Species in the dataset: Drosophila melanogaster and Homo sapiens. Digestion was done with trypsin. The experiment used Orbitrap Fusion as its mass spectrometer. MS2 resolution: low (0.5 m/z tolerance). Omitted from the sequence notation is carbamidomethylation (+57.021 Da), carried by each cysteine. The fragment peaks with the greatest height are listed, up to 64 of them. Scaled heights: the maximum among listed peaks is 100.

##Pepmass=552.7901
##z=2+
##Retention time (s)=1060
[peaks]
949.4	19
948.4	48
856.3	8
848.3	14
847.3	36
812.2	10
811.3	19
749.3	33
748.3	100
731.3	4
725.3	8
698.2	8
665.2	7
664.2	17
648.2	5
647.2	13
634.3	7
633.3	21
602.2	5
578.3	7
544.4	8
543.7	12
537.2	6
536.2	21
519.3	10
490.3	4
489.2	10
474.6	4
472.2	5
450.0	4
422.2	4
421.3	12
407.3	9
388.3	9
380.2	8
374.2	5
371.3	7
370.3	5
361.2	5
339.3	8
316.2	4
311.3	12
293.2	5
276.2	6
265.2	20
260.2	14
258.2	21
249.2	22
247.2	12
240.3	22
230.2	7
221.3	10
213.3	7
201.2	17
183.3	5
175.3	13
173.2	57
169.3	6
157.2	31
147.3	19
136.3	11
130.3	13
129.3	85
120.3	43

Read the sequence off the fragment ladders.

With m/z 552.7901 and charge 2+, the precursor has a neutral mass of 1103.566 Da.

With water plus a proton (19.018) as the starting point, the y ladder from the C-terminus reads:
y1 147.3: +128.3 = K/Q
y2 260.2: +112.9 = L/I
y3 388.3: +128.1 = K/Q
y4 519.3: +131.0 = M
y5 633.3: +114.0 = N
y6 748.3: +115.0 = D
y7 847.3: +99.0 = V
y8 948.4: +101.1 = T
MH+ minus the last y ion: 156.2 = possibly R, or G + V

Starting from a proton (1.007), the b series reads from the N-terminus:
b? 157.2: +156.2 = possibly R, or G + V
b? 258.2: +101.0 = T
b? 472.2: +214.0 = possibly D + V, or L/I + T

These steps get as far as (156.2 Da)TVDNM(K/Q)L(K/Q), leaving the gaps open. I and L are not distinguished.

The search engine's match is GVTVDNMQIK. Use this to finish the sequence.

GV accounts for the 156.2 gap (calc. 156.090).
The peptide's calculated mass is 1103.564 Da.

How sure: secure, 99%
Assigned peaks: 129.3: a2 or y1-H2O, 147.3: y1, 157.2: b2, 230.2: a3, 240.3: b3-H2O, 258.2: b3, 260.2: y2, 339.3: b4-H2O, 370.3: y3-H2O, 371.3: y3-NH3, 388.3: y3, 472.2: b5, 474.6: y8++, 519.3: y4, 543.7: precursor-H2O++, 633.3: y5, 634.3: y5 isotope, 731.3: y6-NH3, 748.3: y6, 749.3: y6 isotope, 847.3: y7, 848.3: y7 isotope, 948.4: y8, 949.4: y8 isotope